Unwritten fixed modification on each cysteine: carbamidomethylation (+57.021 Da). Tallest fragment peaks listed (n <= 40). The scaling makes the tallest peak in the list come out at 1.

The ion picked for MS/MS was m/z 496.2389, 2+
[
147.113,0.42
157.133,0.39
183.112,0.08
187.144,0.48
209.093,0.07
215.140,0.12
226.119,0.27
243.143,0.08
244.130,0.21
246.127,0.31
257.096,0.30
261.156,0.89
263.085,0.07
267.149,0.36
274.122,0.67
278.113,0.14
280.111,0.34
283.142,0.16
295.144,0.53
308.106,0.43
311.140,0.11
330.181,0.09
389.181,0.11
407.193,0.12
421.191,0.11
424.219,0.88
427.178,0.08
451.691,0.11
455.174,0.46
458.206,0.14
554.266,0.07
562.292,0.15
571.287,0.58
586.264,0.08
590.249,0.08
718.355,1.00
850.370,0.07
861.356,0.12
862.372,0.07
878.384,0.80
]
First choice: LCFFYNK
Certainty: near certain
Modifications: only the fixed ones
Precursor mass error: -0.1 ppm
Cleavages seen: 6 of 6
Protein: Afamin (Afm, O89020)
Order not fixed by the main ion series: none
Annotated peaks: 147.113 = y1; 243.143 = y2-H2O; 244.130 = y2-NH3; 246.127 = a2; 261.156 = y2; 267.149 = internal FF-CO; 274.122 = b2; 278.113 = internal YN; 280.111 = internal CF-CO; 283.142 = internal FY-CO; 295.144 = internal FF; 308.106 = internal CF; 311.140 = internal FY; 407.193 = y3-NH3; 421.191 = b3; 424.219 = y3; 455.174 = internal CFF; 458.206 = internal FFY; 554.266 = y4-NH3; 571.287 = y4; 718.355 = y5; 861.356 = y6-NH3; 878.384 = y6

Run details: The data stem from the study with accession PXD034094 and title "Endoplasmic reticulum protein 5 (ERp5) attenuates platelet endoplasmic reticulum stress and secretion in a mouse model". The sample comes from Mus musculus. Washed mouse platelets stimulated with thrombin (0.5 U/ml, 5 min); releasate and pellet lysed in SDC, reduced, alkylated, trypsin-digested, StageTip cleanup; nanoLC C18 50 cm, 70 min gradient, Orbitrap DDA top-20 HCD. Recorded for this sample: genotype: wild type; material: platelet releasate; treatment: thrombin 0.5 U/ml; time: 5 min; sex: male. Cleaved with trypsin. Mass spectrometer Q Exactive HF, fragmentation HCD.